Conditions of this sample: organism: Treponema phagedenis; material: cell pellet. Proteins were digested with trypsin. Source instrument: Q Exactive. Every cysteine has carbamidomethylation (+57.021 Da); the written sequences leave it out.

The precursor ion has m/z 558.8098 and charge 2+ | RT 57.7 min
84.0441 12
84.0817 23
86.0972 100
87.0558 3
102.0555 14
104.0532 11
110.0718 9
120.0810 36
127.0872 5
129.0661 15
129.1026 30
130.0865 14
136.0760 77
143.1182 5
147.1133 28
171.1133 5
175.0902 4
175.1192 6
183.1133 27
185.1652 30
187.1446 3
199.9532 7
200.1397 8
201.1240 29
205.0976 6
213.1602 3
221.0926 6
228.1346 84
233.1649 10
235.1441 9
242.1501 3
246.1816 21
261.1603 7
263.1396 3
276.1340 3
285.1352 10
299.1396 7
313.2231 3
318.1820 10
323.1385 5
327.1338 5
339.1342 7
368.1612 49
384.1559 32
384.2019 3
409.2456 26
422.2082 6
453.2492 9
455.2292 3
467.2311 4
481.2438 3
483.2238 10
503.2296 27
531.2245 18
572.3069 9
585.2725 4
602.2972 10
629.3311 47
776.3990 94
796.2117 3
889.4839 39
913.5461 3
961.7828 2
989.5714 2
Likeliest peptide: GAVIFGYYVK, 99%
Formula: C56H81N11O13; Share of listed intensity explained: 79%; Bond coverage: 8 of 9; Protein: Glucose-1-phosphate thymidylyltransferase (rfbA, S6A2J2); Protein positions: 132-141; Neutral mass: 1115.605 Da; Cleavage: one end was not made by the enzyme; Order not fixed by the main ion series: G1-A2
Fragment ions: y1 147.1133, y2 246.1816, y3 409.2456, y4 572.3069, y5 629.3311, y6 776.3990, y7 889.4839, b2 129.0661, b3 228.1346, y1-H2O 129.1026, y1-NH3 130.0865, a3 200.1397, AV-CO internal 143.1182, AV internal 171.1133, VI-CO internal 185.1652, FG internal 205.0976, VI internal 213.1602, GY internal 221.0926, IF-CO internal 233.1649, YV-CO internal 235.1441, IF internal 261.1603, YV internal 263.1396, YY-CO internal 299.1396, IFG internal 318.1820, YY internal 327.1338, FGY internal 368.1612, GYY internal 384.1559, IFGY internal 481.2438, GYYV internal 483.2238, FGYY internal 531.2245, Imm-K-NH3 84.0817, Imm-L/I 86.0972, Imm-F 120.0810, Imm-Y 136.0760